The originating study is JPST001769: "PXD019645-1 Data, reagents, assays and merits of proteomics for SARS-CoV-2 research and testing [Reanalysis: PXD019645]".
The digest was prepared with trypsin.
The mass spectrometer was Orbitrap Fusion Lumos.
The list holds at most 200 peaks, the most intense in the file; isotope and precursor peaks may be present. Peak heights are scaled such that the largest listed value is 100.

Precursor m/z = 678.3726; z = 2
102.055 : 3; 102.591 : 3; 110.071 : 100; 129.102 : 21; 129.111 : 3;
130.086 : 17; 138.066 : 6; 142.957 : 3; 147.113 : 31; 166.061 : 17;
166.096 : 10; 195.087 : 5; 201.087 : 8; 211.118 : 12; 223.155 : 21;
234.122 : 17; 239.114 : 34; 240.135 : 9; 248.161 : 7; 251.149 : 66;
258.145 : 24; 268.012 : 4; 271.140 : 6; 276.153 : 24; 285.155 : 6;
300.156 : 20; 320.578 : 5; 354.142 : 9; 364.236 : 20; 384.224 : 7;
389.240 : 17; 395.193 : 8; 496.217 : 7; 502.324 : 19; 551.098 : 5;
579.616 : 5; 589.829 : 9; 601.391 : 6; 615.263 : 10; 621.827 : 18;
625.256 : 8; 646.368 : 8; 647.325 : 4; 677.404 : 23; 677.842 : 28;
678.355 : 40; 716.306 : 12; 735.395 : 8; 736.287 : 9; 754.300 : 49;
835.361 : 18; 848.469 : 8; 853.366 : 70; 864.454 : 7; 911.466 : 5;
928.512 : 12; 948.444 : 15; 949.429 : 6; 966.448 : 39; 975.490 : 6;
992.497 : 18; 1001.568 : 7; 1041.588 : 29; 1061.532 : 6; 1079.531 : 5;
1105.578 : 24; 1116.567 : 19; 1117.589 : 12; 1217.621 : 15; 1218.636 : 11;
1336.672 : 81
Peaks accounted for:
- 110.071: imm. H
- 251.149: b2
- 147.113: y1
- 1041.588: y9-CH4SO
- 1105.578: y9
- 129.102: y1-H2O
- 223.155: a2
- 364.236: b3
- 992.497: y8
- 621.827: y10(2+)
- 130.086: y1-NH3
- 928.512: y8-CH4SO
- 589.829: y10-CH4SO(2+)
- 735.395: y6
- 646.368: p-CH4SO(2+)
- 395.193: y3
- 848.469: b7
- 248.161: y2
- 864.454: y7
- 975.490: y8-NH3
- 102.055: imm. E
Assignment: LHLQEVQLM(+15.99)TK - 99%
Modifications: oxidation on M9
Chemical formula: C59H102N16O18S
Theoretical neutral mass: 1354.7279 Da
Mass error: +2.0 ppm
Share of listed intensity explained: 36%
Backbone bonds with an ion: 9 of 10
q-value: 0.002
Probably co-isolated: HTDAAEEVLLEK [z=2] - b2 239.114, y2 276.153, b3 354.142, y3 389.240, b5 496.217, y4 502.324, y5 601.391, b6 625.256, b7 754.300, b8 853.366, b9 966.448, b10 1079.531, y11 1217.621